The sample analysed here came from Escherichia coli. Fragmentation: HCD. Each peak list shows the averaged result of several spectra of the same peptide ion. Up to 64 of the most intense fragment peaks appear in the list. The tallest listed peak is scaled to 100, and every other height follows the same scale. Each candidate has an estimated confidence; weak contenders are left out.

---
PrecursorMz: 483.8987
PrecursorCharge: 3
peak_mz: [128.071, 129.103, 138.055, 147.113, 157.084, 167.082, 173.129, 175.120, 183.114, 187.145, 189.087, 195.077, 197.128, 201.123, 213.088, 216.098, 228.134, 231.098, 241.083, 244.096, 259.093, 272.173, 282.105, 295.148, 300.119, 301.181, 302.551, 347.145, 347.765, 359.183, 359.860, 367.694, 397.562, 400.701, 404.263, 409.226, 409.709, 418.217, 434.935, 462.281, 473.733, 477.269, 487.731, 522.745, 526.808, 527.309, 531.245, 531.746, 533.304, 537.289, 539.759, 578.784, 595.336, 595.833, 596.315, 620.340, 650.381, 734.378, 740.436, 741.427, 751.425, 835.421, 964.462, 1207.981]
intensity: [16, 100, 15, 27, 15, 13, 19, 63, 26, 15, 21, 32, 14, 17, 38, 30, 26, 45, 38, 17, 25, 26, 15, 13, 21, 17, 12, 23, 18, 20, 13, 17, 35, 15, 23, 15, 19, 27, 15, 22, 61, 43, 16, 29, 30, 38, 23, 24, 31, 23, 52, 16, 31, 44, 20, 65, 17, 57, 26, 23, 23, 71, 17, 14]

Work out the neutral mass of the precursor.
The calculation (m/z − 1.00728) × 3 returns 1448.674 Da.

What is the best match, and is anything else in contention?
  EELNETNSETKR (prob. 0.99)

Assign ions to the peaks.
175.120 y1
231.098 a2
241.083 b2-H2O
259.093 b2
359.183 y6-NH3++
367.694 y6++
404.263 y3
409.709 y7-NH3++
418.217 y7++
473.733 y8-H2O++
531.245 y9-NH3++
531.746 y9-NH3++ M+1
533.304 y4
539.759 y9++
596.315 y10++
620.340 y5
734.378 y6
835.421 y7
964.462 y8

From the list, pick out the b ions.
b2.